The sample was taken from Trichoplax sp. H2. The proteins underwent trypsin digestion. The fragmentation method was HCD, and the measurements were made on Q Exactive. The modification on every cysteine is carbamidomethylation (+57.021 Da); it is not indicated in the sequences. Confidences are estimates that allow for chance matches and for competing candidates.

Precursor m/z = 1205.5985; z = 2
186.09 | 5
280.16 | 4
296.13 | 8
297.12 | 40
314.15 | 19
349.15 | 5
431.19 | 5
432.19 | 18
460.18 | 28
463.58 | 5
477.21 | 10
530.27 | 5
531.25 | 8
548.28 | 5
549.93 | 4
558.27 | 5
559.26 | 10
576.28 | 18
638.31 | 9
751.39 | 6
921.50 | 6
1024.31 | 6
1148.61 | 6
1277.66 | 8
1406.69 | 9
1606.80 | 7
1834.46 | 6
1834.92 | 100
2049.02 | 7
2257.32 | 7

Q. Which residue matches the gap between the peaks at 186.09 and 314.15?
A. The distance between the peaks is 128.06, which fits the residue mass of glutamine (Q), 128.06.

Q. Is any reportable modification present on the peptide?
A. No modifications to list.

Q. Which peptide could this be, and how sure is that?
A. QGQYVPMSIEEQVAVIFCGVR (0.99)

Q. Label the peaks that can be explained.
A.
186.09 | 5 [b2]
280.16 | 4 [?]
296.13 | 8 [b3-H2O]
297.12 | 40 [b3-NH3]
314.15 | 19 [b3]
349.15 | 5 [GQY internal]
431.19 | 5 [?]
432.19 | 18 [?]
460.18 | 28 [b4-NH3]
463.58 | 5 [?]
477.21 | 10 [b4]
530.27 | 5 [?]
531.25 | 8 [?]
548.28 | 5 [a5]
549.93 | 4 [?]
558.27 | 5 [b5-H2O]
559.26 | 10 [b5-NH3]
576.28 | 18 [b5]
638.31 | 9 [y5]
751.39 | 6 [y6]
921.50 | 6 [y8]
1024.31 | 6 [?]
1148.61 | 6 [y10]
1277.66 | 8 [y11]
1406.69 | 9 [y12]
1606.80 | 7 [y14]
1834.46 | 6 [?]
1834.92 | 100 [y16]
2049.02 | 7 [?]
2257.32 | 7 [?]

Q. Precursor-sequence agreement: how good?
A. A theoretical m/z of 1205.5983 puts the error at +0.1 ppm.